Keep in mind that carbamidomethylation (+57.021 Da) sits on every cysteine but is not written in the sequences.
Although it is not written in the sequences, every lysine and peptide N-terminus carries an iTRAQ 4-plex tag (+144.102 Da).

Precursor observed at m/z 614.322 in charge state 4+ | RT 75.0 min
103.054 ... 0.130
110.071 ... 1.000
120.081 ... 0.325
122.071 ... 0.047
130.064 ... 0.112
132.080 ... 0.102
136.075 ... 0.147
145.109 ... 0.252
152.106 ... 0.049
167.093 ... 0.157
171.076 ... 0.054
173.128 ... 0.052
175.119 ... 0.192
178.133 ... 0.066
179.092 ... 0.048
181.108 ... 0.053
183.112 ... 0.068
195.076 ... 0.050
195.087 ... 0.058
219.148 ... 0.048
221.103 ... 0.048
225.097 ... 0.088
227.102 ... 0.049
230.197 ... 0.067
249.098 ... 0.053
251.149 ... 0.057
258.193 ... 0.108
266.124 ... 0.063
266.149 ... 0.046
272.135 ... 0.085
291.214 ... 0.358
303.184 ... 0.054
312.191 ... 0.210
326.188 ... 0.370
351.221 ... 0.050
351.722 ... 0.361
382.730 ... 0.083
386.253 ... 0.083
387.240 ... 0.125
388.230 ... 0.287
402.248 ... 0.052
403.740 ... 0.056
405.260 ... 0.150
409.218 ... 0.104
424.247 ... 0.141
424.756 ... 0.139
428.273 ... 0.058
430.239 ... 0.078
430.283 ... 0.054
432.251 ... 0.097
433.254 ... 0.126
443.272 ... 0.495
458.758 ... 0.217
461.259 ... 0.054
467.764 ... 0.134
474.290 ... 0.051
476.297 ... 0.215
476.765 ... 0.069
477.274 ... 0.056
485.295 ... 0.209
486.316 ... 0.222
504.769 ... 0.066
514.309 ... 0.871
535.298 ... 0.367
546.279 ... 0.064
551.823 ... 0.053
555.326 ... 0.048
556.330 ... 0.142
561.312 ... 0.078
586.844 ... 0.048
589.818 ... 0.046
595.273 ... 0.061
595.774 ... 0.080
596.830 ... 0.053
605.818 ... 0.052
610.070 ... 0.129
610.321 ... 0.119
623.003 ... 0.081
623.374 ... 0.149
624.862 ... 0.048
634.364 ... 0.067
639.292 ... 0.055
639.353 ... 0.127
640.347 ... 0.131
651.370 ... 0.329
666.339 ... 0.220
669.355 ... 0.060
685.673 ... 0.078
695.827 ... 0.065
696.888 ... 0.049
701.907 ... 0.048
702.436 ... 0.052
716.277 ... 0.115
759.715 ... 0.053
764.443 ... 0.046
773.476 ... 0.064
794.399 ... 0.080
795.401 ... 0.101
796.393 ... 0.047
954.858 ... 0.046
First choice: LQGAHLTSILSHEEQMFVNR
Confidence in the match: high, 99%
PTMs: only the fixed ones
Elemental formula: C104[13C]3H172N31[15N]O32S
Monoisotopic mass: 2453.2607 Da
Bond coverage: 15 of 19
Neutral mass: 2453.259 Da
Annotation: 175.119 -> y1, 388.230 -> y3, 535.298 -> y4, 666.339 -> y5, 794.399 -> y6, 595.273 -> y9++, 258.193 -> b1, 386.253 -> b2, 443.272 -> b3, 514.309 -> b4, 651.370 -> b5, 326.188 -> b5++, 382.730 -> b6++, 433.254 -> b7++, 476.765 -> b8++, 701.907 -> b12++, 272.135 -> y2-NH3, 424.247 -> b7-H2O++, 467.764 -> b8-H2O++, 624.862 -> b11-NH3++, 230.197 -> a1, 486.316 -> a4, 623.374 -> a5, 610.070 -> precursor-NH3++++, 225.097 -> internal SH, 251.149 -> internal HL, 266.124 -> internal GAH, 110.071 -> Imm-H, 120.081 -> Imm-F, 145.109 -> intact tag, 595.774 -> y9++ M+1, 610.321 -> precursor-NH3++++ M+1

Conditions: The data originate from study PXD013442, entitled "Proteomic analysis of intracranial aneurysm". The sample was prepared from Homo sapiens. Recorded for this sample: material: brain vessel tissue; groups in itraq mix: control and three intracranial aneurysm subgroups (pooled). Cleavage enzyme: trypsin. Fragmentation: HCD; instrument: LTQ Orbitrap.